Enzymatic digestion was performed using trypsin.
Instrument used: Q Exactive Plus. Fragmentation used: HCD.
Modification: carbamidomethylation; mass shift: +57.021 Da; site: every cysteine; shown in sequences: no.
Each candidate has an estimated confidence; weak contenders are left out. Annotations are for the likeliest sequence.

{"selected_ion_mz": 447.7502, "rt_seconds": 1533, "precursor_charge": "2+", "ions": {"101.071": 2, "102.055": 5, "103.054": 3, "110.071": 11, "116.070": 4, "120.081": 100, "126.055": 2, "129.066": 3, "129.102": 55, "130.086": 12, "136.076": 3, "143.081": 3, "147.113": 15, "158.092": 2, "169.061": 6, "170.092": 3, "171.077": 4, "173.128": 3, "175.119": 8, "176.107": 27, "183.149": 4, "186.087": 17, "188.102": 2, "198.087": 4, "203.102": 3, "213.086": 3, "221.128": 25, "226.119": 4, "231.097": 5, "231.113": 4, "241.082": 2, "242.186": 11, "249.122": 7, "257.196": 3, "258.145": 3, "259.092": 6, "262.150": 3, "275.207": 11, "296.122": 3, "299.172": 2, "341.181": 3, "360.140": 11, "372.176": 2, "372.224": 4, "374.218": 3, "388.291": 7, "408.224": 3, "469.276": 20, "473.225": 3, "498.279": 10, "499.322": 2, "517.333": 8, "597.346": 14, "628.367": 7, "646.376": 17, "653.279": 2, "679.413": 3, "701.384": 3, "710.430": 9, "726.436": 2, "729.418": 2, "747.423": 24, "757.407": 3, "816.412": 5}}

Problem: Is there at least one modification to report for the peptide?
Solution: No, none.

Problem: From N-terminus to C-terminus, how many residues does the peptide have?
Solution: 7 residues.

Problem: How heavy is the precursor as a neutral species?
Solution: The neutral mass is 893.486 Da, from (m/z − 1.00728) × 2.

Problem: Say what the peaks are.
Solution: y1 +K at 147.113; y2 +K at 275.207; y3 +L at 388.291; y4 +E at 517.333; y5 +E at 646.376; y6 +T at 747.423; y6 2+ at 374.218; b2 +FT at 249.122; y1-H2O at 129.102; y1-NH3 at 130.086; y2-H2O at 257.196; y4-H2O at 499.322; y5-H2O at 628.367; y6-H2O at 729.418; b2-H2O at 231.113; a2 at 221.128; int. TE-CO at 203.102; int. TE-H2O at 213.086; int. TE at 231.097; int. EE-H2O at 241.082; int. LK at 242.186; int. EE at 259.092; int. TEE at 360.140; int. EEL at 372.176; int. TEEL at 473.225; immonium E at 102.055; immonium F at 120.081

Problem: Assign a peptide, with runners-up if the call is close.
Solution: FTEELKK - 99%

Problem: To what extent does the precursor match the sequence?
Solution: Theoretical m/z = 447.7502, thus error = 0.0 ppm.

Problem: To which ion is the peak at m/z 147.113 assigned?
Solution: The peak at m/z 147.113 is assigned to y1, which represents the last residue (K), charge 1+.

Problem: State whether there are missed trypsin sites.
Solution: 1 skipped, after K6.

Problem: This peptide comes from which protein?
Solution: Protein tyrosine phosphatase type IVA 2 (PTP4A2, Q12974), residues 30 to 36.